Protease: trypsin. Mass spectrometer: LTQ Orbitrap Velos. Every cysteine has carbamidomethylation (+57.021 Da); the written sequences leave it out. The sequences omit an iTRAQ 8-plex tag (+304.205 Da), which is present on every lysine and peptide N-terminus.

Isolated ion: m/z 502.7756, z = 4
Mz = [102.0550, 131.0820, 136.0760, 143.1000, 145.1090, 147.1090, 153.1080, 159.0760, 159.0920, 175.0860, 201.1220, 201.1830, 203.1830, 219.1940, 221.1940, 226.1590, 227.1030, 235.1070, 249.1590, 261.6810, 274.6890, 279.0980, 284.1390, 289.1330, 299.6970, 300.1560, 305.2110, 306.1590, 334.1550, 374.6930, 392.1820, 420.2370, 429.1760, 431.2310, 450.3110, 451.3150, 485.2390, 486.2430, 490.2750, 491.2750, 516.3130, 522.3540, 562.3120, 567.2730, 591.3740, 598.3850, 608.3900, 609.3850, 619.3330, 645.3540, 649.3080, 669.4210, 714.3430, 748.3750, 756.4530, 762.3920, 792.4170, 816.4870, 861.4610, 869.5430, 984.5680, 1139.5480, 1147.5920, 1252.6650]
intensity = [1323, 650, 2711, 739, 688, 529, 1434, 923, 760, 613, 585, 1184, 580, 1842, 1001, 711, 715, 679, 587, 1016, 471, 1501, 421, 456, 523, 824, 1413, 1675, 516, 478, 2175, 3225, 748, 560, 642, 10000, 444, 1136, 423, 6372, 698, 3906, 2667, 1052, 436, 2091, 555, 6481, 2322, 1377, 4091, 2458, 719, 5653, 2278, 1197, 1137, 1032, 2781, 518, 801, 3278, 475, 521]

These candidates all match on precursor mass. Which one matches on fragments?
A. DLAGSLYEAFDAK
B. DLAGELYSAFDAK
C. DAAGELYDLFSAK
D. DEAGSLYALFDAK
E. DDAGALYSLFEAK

Option C, DAAGELYDLFSAK.

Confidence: 0.99
Peak assignments: [(102.0550, "imm(E)"), (131.0820, "internal SA-CO"), (136.0760, "imm(Y)"), (159.0760, "internal SA"), (226.1590, "y1++"), (235.1070, "internal FS"), (261.6810, "y2++"), (279.0980, "internal YD"), (300.1560, "internal GEL"), (305.2110, "cleaved tag"), (392.1820, "internal LYD"), (420.2370, "b1"), (451.3150, "y1"), (491.2750, "b2"), (522.3540, "y2"), (562.3120, "b3"), (591.3740, "y3-H2O"), (609.3850, "y3"), (619.3330, "b4"), (748.3750, "b5"), (756.4530, "y4"), (861.4610, "b6"), (869.5430, "y5"), (984.5680, "y6"), (1139.5480, "b8")]